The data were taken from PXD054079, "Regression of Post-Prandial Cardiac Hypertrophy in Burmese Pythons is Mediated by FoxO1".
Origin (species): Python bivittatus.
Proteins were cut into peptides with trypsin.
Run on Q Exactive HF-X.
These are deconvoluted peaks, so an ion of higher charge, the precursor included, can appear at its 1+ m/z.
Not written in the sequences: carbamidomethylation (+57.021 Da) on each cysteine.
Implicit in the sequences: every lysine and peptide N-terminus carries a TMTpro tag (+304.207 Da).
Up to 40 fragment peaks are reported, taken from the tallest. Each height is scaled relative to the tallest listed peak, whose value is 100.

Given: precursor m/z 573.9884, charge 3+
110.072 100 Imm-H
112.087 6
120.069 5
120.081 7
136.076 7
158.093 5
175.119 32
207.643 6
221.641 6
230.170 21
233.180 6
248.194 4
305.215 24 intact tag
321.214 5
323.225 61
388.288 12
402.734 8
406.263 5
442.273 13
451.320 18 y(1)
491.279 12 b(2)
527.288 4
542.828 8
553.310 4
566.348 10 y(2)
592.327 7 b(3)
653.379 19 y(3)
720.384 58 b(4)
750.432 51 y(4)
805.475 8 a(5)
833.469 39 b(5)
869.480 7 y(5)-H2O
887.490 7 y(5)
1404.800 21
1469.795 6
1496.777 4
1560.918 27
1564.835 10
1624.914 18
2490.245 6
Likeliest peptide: GETQIHPSDK
P(correct): 0.99
Molecular formula: C62[13C]14H124N16[15N]4O24 | Monoisotopic mass: 1718.9448 Da | Precursor error: -0.9 ppm | Intensity explained: 53% | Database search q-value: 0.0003 | Measured neutral mass: 1718.943 Da | Residues whose order the peaks leave open: G1-E2